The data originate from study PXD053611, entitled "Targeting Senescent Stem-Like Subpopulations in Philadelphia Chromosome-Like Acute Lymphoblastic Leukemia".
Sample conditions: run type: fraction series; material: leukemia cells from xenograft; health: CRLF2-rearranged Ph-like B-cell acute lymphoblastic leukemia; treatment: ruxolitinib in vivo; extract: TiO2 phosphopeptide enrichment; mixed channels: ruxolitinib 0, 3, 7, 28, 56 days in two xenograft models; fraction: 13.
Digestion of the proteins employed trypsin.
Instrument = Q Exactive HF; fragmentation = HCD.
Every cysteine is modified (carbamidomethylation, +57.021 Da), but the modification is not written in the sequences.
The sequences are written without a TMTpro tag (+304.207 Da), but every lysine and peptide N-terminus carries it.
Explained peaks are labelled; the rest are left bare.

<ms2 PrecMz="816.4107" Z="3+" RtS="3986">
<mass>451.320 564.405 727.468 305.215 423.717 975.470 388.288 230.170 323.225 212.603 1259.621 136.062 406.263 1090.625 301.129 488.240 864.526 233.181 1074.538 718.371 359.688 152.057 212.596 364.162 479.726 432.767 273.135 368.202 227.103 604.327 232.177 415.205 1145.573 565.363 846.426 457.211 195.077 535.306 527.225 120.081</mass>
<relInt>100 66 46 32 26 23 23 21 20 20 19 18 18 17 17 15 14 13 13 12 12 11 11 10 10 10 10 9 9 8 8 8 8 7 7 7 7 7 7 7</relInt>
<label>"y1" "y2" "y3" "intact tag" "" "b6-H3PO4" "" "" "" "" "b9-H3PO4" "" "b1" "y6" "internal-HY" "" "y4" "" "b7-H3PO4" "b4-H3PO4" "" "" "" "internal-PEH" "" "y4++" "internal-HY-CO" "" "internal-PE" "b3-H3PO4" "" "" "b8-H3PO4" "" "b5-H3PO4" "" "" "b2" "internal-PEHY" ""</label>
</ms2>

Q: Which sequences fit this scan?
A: TES[+79.9663]NQEVANPEHYIK
Confidence: very high
Runners-up: nothing close

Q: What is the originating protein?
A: Eukaryotic translation initiation factor 4E (Eif4e, P63073), residues 22 to 36.